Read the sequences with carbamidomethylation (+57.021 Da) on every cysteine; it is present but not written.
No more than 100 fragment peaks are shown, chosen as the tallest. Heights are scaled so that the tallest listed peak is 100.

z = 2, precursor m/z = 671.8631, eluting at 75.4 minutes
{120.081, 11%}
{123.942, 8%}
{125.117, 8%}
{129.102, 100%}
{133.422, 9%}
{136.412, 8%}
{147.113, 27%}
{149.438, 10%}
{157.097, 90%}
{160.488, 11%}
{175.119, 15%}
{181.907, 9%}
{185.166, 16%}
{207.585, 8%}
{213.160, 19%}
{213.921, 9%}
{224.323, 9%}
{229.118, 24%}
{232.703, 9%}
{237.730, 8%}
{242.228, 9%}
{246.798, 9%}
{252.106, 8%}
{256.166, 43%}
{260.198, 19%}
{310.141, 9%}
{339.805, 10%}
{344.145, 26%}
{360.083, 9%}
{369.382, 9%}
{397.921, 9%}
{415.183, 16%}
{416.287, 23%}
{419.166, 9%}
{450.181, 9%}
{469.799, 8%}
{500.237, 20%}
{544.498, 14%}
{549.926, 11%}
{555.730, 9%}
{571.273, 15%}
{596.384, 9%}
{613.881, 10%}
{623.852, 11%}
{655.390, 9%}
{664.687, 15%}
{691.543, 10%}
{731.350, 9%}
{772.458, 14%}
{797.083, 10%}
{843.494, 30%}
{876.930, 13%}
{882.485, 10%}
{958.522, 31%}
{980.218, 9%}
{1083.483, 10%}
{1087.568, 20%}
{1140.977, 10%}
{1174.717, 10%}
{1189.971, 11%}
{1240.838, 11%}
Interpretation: (carb)-IVEDAVEQGVLK
Confidence: 0.99
Competing matches: none
PTMs: carbamylation on the N-terminus
Calculated monoisotopic mass: 1341.7140 Da
Bonds covered: 8 of 11
From protein: D-glutamate cyclase, mitochondrial (DGLUCY, Q7Z3D6)
Protein's organism: Homo sapiens
Neutral mass: 1341.712 Da
Residues whose order the peaks leave open: V6-Q8, G9-V10
Peak identities:
* 129.102 = a1
* 147.113 = y1
* 157.097 = b1
* 185.166 = int. VL-CO
* 213.160 = int. VL
* 229.118 = int. VE
* 256.166 = b2
* 260.198 = y2
* 344.145 = int. VED
* 415.183 = int. VEDA
* 416.287 = y4
* 500.237 = b4
* 571.273 = b5
* 772.458 = y7
* 843.494 = y8
* 958.522 = y9
* 1087.568 = y10

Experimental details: The sample was taken from Homo sapiens. Sample details: clinical group: histologically normal; time: adult; material: heart; extract: basic reversed-phase peptide fractionation; method: basic reversed-phase fractionation, LTQ Orbitrap Elite; fraction: 17. The digest was prepared with trypsin. The fragments were produced by HCD.